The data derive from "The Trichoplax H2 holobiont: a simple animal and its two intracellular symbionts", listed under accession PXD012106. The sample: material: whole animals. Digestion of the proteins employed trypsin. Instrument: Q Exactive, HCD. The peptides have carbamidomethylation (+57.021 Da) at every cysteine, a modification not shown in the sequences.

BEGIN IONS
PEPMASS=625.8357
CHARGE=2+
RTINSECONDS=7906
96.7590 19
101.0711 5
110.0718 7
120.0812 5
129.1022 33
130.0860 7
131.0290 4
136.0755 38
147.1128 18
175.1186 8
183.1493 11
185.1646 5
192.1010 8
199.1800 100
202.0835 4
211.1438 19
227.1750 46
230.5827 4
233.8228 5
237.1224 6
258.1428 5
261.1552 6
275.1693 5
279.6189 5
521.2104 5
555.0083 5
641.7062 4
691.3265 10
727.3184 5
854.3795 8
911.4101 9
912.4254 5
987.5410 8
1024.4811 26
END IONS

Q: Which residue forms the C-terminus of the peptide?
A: That is lysine (K).

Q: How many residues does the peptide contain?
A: The peptide has 11 residues.

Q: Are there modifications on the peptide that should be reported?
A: None.

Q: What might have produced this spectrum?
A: IILGYASEEQK
Match confidence: 0.99
Next best: none

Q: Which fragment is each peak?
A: imm. Q = 101.0711 | y1-H2O = 129.1022 | y1-NH3 = 130.0860 | imm. Y = 136.0755 | y1 = 147.1128 | a2 = 199.1800 | b2 = 227.1750 | y2-NH3 = 258.1428 | y2 = 275.1693 | y6 = 691.3265 | y7 = 854.3795 | y8 = 911.4101 | y9 = 1024.4811

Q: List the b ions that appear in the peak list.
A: b2.